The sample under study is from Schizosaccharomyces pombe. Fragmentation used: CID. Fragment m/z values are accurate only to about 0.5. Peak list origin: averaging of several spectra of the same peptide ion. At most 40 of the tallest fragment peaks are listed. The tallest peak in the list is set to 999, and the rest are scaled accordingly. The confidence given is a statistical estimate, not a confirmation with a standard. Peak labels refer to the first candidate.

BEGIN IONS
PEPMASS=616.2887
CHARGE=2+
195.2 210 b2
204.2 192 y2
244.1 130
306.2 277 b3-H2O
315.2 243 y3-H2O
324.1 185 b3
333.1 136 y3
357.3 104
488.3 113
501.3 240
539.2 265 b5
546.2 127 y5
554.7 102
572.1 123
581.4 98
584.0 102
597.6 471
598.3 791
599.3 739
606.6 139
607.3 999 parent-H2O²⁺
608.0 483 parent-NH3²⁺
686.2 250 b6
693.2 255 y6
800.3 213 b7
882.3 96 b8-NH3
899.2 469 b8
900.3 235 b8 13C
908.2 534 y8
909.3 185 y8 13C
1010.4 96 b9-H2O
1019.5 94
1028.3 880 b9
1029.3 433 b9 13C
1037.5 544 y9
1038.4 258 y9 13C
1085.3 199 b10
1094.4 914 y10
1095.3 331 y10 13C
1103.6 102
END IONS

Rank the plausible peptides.
HGESQFNVEGK
Confidence: 0.99